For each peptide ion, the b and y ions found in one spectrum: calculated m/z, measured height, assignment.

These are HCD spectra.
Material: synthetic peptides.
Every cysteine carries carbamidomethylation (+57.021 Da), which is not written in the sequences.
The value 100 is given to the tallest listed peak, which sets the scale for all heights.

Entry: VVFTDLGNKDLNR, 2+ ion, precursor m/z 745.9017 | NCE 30
175.119 5 y1
199.144 32 b2
346.213 5 b3
402.246 19 y3
447.260 3 b4
465.262 14 y8++
517.273 14 y4
522.775 8 y9++
562.287 8 b5
573.299 19 y10++
645.368 5 y5
646.833 100 y11++
696.367 22 y12++
759.411 8 y6
816.432 43 y7
929.516 27 y8
1044.543 24 y9
1089.557 5 b10
1145.591 30 y10
1292.659 35 y11

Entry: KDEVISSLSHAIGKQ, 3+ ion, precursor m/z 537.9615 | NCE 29
147.076 100 y1
244.129 20 b2
275.171 9 y2
327.190 39 y6++
332.193 32 y3
370.706 23 y7++
373.172 7 b3
427.248 2 y8++
445.277 25 y4
470.764 7 y9++
472.240 18 b4
480.256 5 b9++
514.280 30 y10++
516.314 43 y5
548.785 39 b10++
570.822 36 y11++
584.304 59 b11++
585.324 20 b5
620.356 16 y12++
640.846 23 b12++
653.373 18 y6
669.357 20 b13++
672.356 7 b6
684.878 18 y13++
733.404 48 b14++
740.405 18 y7
742.391 59 y14++
759.388 14 b7
853.489 5 y8
872.472 7 b8
940.521 5 y9
959.504 11 b9
1027.553 16 y10
1140.637 5 y11

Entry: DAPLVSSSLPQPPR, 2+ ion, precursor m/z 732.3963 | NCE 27
175.119 4 y1
187.071 2 b2
272.172 2 y2
284.124 24 b3
369.224 38 y3
397.208 36 b4
496.277 26 b5
497.283 6 y4
534.296 1 y10++
583.309 7 b6
594.336 73 y5
639.364 69 y12++
670.341 2 b7
674.883 4 y13++
707.420 14 y6
757.373 3 b8
794.452 21 y7
870.457 5 b9
881.484 34 y8
968.516 100 y9
1067.584 31 y10
1095.568 2 b11
1180.668 5 y11